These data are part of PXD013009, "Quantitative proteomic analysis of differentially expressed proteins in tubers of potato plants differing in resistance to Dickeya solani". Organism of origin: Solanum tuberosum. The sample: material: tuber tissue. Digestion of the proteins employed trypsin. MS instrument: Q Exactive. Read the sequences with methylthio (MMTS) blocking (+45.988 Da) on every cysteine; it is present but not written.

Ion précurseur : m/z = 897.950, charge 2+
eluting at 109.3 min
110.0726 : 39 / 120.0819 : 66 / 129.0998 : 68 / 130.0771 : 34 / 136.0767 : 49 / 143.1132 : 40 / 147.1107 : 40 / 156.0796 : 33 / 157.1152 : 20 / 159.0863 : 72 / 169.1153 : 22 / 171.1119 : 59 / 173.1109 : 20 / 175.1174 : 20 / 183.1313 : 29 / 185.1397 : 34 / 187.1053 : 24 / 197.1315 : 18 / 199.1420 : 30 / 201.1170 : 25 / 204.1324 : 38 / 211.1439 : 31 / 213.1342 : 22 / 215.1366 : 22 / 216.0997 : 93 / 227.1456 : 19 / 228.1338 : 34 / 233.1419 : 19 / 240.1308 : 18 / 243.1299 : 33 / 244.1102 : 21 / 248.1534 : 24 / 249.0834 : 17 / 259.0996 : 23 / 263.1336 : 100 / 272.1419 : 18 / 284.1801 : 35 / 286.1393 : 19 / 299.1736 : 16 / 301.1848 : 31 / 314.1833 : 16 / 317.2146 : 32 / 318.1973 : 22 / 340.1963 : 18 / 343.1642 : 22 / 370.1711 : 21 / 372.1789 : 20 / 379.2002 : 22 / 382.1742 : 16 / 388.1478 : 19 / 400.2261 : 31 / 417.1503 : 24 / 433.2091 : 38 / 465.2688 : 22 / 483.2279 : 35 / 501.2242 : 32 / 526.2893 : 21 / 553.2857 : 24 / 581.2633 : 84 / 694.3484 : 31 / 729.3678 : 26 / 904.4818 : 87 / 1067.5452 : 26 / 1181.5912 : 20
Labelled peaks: 136.0767: imm. Y; 147.1107: y1; 216.0997: b3; 228.1338: internal-GGL; 286.1393: internal-LGD; 343.1642: internal-DLN; 379.2002: y3; 483.2279: b6-H2O; 501.2242: b6; 526.2893: internal-PLISD; 581.2633: y5; 694.3484: y6; 904.4818: y8; 1067.5452: y9; 1181.5912: y10
Suggested sequence: TGGLGDLNYPLISDMTK, probability 99%
Modified residues: none
Theoretical neutral mass: 1793.8870 Da
Explained intensity: 29%
Bonds covered: 9 of 16
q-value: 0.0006
Neutral mass: 1793.885 Da
Order not fixed by the main ion series: T1-G3, L4-D6, P10-L11, S13-D14, M15-T16